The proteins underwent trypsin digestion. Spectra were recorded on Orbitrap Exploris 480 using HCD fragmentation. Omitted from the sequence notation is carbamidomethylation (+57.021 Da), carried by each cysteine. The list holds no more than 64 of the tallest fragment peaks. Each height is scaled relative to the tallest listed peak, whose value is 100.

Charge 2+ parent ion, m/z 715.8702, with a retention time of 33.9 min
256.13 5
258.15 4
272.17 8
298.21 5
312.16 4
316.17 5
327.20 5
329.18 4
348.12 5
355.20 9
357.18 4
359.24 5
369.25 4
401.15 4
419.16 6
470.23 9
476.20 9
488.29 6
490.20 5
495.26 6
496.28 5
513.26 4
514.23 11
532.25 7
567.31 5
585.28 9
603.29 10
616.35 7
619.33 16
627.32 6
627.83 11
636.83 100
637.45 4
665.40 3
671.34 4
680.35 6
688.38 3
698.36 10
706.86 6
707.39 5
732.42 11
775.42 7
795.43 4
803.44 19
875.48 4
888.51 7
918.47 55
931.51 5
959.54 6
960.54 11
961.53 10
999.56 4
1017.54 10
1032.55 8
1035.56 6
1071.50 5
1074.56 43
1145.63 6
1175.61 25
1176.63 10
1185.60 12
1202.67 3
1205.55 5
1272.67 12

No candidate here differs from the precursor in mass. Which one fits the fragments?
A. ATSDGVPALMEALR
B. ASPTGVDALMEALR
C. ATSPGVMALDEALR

Candidate B.

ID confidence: 0.99
Matched peaks: y12(2+) (636.83), y8 (918.47), y10 (1074.56), y11 (1175.61), y7 (803.44), y5 (619.33), y12 (1272.67), y6 (732.42), y12-18(2+) (627.83), y9 (1017.54), internal PTGVD (470.23), internal PTGV (355.20), y13(2+) (680.35), y4 (488.29), b6-18 (495.26), p-18(2+) (706.86), internal ALM (316.17), b3 (256.13), y3 (359.24), internal TGV (258.15), b6 (513.26), b4 (357.18), a4 (329.18), y13-18(2+) (671.34)